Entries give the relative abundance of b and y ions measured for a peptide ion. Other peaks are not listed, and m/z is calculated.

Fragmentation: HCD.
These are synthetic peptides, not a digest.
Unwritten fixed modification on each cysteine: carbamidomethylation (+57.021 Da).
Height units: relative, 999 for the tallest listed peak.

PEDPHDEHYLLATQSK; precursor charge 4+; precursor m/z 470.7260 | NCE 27
147.1128 49 y1
227.1026 70 b2
234.1448 65 y2
267.6477 9 y5++
288.6243 12 b5++
319.7947 16 b8+++
324.1898 28 y6++
342.1296 999 b3
362.2034 30 y3
374.1492 101 b9+++
411.8439 54 b10+++
449.5386 29 b11+++
463.2511 165 y4
479.1885 426 b8++
481.2405 61 y12+++
513.5914 769 y13+++
530.7929 19 y9++
534.2882 394 y5
560.7202 345 b9++
594.9479 14 y15+++
617.2622 175 b10++
647.3723 461 y6
652.8277 76 y11++
673.8042 29 b11++
691.2682 15 b6
709.3228 17 b12++
721.3572 80 y12++
760.4564 128 y7
820.3108 15 b7
923.5197 29 y8
957.3697 35 b8

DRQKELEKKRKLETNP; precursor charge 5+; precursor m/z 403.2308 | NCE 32
116.0706 999 y1
264.6481 33 b4++
272.1353 167 b2
329.1694 249 b5++
385.7114 76 b6++
400.1939 162 b3
437.9212 15 b10+++
450.2327 42 b7++
480.6196 16 b11+++
514.2802 45 b8++
518.3143 48 b12+++
528.2889 195 b4
561.3284 171 b13+++
578.3276 34 b9++
581.0037 24 y14+++
595.0110 233 b14+++
621.8619 64 y10++
657.3315 84 b5
899.4581 39 b7

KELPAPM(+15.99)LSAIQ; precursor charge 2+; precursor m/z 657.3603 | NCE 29
147.0764 999 y1
258.1448 27 b2
260.1605 343 y2
318.6894 13 b6++
331.1976 27 y3
371.2289 277 b3
392.2071 65 b7++
418.2296 28 y4
448.7491 32 b8++
468.2816 16 b4
492.2652 63 b9++
527.7837 119 b10++
531.3137 16 y5
539.3188 288 b5
584.3257 47 b11++
636.3715 8 b6
678.3491 5 y6
775.4019 140 y7
783.4069 48 b7
846.4390 8 y8
896.4910 43 b8
943.4918 67 y9
983.5230 46 b9
1054.5602 290 b10
1056.5758 9 y10
1167.6442 223 b11

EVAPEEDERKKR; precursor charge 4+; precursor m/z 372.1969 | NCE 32
175.1190 287 y1
229.1183 26 b2
239.4890 21 y5+++
294.2086 91 y4++
303.2139 35 y2
358.7299 999 y5++
396.2107 447 y9+++
416.2434 217 y6++
431.3089 51 y3
480.7647 405 y7++
545.2860 992 y8++
593.8124 256 y9++

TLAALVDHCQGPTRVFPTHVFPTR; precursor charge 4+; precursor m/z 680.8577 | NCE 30
175.1190 66 y1
215.1390 690 b2
276.1666 6 y2
286.1761 356 b3
310.1818 4 y5++
357.2133 189 b4
373.2194 168 y3
378.7112 121 y6++
429.2350 5 y7++
470.2973 43 b5
477.7614 57 y8++
520.2878 358 y4
537.9633 10 y14+++
551.2957 10 y9++
569.3657 13 b6
580.6495 10 y15+++
589.6384 5 b16+++
619.3562 253 y5
632.3112 10 b12++
633.9930 29 y16+++
678.8804 9 y11++
679.6794 246 y17+++
684.3926 10 b7
701.3582 48 b19+++
718.0217 231 y18+++
729.4042 6 y12++
734.3810 21 b20+++
751.0445 363 y19+++
756.4152 40 y6
760.8856 6 b14++
777.9306 41 y13++
783.4038 34 b21+++
788.7392 310 y20+++
806.4413 111 y14++
810.4197 13 b15++
812.4182 359 y21+++
821.4516 17 b8
836.0972 999 y22+++
857.4628 18 y7
870.4706 71 y15++
873.7919 33 y23+++
883.9540 26 b16++
932.4803 15 b17++
950.4860 106 y16++
954.5156 78 y8
983.0042 83 b18++
1019.0154 59 y17++
1051.5337 15 b19++
1076.5289 103 y18++
1101.5840 16 y9
1126.0631 47 y19++
1182.6051 8 y20++

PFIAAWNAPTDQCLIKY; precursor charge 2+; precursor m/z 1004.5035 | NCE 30
245.1284 999 b2
310.1761 271 y2
358.2125 497 b3
423.2602 38 y3
429.2496 365 b4
500.2867 310 b5
536.3442 22 y4
686.3661 105 b6
696.3749 72 y5
800.4090 96 b7
824.4335 107 y6
871.4461 150 b8
939.4604 37 y7
968.4988 8 b9
1040.5081 14 y8
1137.5609 340 y9
1184.5735 15 b11
1208.5980 147 y10
1322.6409 146 y11
1472.6627 15 b13
1508.7202 118 y12
1579.7573 73 y13
1585.7468 7 b14
1650.7944 63 y14

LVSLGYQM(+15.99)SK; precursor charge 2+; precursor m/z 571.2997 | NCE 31
147.1128 52 y1
213.1598 740 b2
234.1448 40 y2
300.1918 294 b3
365.1654 14 y6++
381.1802 142 y3
413.2758 6 b4
421.7075 68 y7++
465.2235 39 y8++
509.2388 118 y4
514.7577 20 y9++
672.3021 146 y5
729.3236 757 y6
842.4077 168 y7
929.4397 999 y8
1028.5081 75 y9

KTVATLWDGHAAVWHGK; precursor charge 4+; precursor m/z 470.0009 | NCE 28
147.1128 42 y1
204.1343 136 y2
230.1499 15 b2
251.1552 9 b5++
264.1399 17 y4++
302.4962 5 y8+++
313.6741 6 y5++
321.5034 7 y9+++
329.2183 48 b3
341.1932 114 y3
384.7112 6 y7++
400.2554 131 b4
421.8721 60 y11+++
453.2407 89 y8++
459.5668 23 y12+++
481.7514 196 y9++
501.3031 435 b5
527.2725 125 y4
539.2649 560 y10++
555.2905 10 b10++
590.8091 7 b11++
614.3872 166 b6
626.3276 72 b12++
626.3409 72 y5
632.3045 999 y11++
688.8466 164 y12++
697.3780 139 y6
739.3704 45 y13++
768.4152 161 y7
774.8890 46 y14++
905.4741 19 y8
962.4955 30 y9
1077.5225 36 y10

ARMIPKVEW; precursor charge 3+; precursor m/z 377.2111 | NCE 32
205.0972 291 y1
228.1455 999 b2
359.1860 773 b3
398.7467 103 b7++
463.2680 73 b8++
472.2701 642 b4
561.3031 115 y4
658.3559 198 y5
697.4178 217 b6

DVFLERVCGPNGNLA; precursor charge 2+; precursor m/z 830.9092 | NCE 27
203.1390 163 y2
215.1026 241 b2
317.1819 17 y3
362.1711 389 b3
374.2034 26 y4
475.2551 114 b4
488.2463 7 y5
538.7633 8 b9++
585.2991 158 y6
604.2977 43 b5
642.3206 405 y7
644.3112 38 b11++
650.3273 18 y12++
672.8219 147 b12++
723.8616 34 y13++
729.8433 196 b13++
760.3988 317 b6
786.3854 999 b14++
802.3512 197 y8
859.4672 619 b7
901.4196 38 y9
1019.4979 985 b8
1057.5208 135 y10
1076.5193 380 b9
1173.5721 16 b10
1186.5634 149 y11
1287.6150 170 b11
1299.6473 87 y12
1344.6365 91 b12
1446.7158 37 y13
1458.6794 195 b13

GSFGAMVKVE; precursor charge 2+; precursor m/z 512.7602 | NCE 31
145.0608 118 b2
148.0604 330 y1
247.1288 274 y2
292.1292 72 b3
338.6885 8 y6++
349.1506 116 b4
367.1993 8 y7++
375.2238 842 y3
420.1878 85 b5
440.7335 110 y8++
474.2922 503 y4
551.2283 60 b6
605.3327 515 y5
650.2966 145 b7
676.3698 375 y6
733.3913 999 y7
778.3916 29 b8
877.4600 93 b9
880.4597 74 y8

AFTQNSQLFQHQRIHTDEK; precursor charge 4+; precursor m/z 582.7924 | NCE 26
147.1128 48 y1
219.1128 213 b2
276.1554 191 y2
320.1605 62 b3
480.2444 28 y11+++
513.7700 34 y8++
560.6252 14 y13+++
562.2620 13 b5
567.2936 17 b14+++
589.6359 54 y14+++
627.6503 272 y15+++
629.2889 12 y5
646.3287 69 y10++
670.3364 186 y16+++
685.0048 15 b17+++
704.0190 999 y17+++
719.8629 143 y11++
753.0418 51 y18+++
776.4050 127 y12++
840.4343 59 y13++
883.9503 83 y14++
918.9662 37 b15++
940.9717 348 y15++